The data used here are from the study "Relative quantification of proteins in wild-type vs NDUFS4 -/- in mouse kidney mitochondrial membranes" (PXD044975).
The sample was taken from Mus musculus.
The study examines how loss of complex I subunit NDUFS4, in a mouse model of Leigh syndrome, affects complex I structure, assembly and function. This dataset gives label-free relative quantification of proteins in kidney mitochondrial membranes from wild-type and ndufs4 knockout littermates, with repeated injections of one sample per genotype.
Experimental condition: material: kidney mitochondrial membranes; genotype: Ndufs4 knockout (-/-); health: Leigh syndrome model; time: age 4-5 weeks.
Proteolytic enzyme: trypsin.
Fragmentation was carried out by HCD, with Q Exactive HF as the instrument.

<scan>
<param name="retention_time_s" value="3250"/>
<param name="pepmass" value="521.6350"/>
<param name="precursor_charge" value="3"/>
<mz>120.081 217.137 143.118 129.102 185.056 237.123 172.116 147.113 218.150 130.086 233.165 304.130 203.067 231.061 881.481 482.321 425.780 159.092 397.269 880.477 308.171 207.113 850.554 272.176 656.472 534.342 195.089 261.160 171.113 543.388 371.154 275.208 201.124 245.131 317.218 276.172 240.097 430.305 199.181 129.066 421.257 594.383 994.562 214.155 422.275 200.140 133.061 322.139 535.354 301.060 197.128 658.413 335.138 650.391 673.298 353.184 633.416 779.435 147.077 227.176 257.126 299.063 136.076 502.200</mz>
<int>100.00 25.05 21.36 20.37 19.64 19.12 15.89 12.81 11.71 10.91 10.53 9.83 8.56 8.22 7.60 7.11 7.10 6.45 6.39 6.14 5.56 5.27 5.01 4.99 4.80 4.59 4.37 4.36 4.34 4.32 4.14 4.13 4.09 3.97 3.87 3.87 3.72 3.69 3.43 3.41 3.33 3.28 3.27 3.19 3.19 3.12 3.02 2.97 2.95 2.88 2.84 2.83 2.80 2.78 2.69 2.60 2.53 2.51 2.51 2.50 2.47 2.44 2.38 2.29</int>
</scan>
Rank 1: DDQQLLGHLLLVAK
Conf.: 99%
Modifications: none
Monoisotopic mass: 1561.8828 Da
Precursor mass error: +0.2 ppm
Share of listed intensity explained: 28%
Bond coverage: 10 of 13
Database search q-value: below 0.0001
Protein match: Adenosine 5'-monophosphoramidase HINT2 (Hint2, Q9D0S9)
Protein positions: 106-119
Observed mass: 1561.883 Da
Order not fixed by the main ion series: Q3-L5
Peak labels: 129.102: y1-H2O, 130.086: y1-NH3, 147.113: y1, 200.140: y2-H2O, 201.124: y2-NH3, 203.067: a2, 218.150: y2, 231.061: b2, 308.171: internal LGH, 317.218: y3, 397.269: y7^2, 421.257: internal LLGH, 425.780: y8^2, 430.305: y4, 482.321: y9^2, 543.388: y5, 594.383: y11-NH3^2, 656.472: y6, 658.413: y12-NH3^2, 850.554: y8